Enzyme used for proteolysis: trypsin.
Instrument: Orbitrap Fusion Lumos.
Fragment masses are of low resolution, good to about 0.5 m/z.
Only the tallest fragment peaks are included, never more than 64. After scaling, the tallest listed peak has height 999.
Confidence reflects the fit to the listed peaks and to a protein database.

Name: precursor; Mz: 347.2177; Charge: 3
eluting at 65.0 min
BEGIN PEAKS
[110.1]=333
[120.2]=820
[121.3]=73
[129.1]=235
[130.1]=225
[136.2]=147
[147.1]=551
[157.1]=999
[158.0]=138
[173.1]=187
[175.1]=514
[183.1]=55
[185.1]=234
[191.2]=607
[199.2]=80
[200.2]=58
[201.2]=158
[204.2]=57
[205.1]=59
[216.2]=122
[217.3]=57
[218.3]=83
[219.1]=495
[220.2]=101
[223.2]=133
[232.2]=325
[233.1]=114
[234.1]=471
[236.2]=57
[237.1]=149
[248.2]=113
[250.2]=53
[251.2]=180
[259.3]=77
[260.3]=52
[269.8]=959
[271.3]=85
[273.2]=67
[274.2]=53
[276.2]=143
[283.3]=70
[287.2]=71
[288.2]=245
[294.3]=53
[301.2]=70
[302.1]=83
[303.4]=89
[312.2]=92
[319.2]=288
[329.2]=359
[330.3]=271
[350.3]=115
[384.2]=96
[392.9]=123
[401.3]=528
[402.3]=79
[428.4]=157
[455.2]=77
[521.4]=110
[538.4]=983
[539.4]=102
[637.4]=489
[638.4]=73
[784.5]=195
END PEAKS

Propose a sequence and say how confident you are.
ALAFVHLIR
How sure: 99%

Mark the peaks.
m/z 110.1: immonium H
m/z 120.2: immonium F
m/z 157.1: a2 or y1-H2O
m/z 175.1: y1
m/z 185.1: b2
m/z 201.2: y3^2
m/z 269.8: y4^2
m/z 288.2: y2
m/z 319.2: y5^2
m/z 384.2: y3-NH3 or y6-NH3^2
m/z 392.9: y6^2
m/z 401.3: y3
m/z 402.3: y3 iso1
m/z 428.4: y7^2
m/z 521.4: y4-NH3
m/z 538.4: y4
m/z 539.4: y4 iso1
m/z 637.4: y5
m/z 638.4: y5 iso1
m/z 784.5: y6

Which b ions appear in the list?
b2.

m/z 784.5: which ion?
mz=784.5; ion=y6; description=the last 6 residues (FVHLIR), charge 1+

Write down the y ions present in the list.
y1, y2, y3, y4, y5, y6 and y7.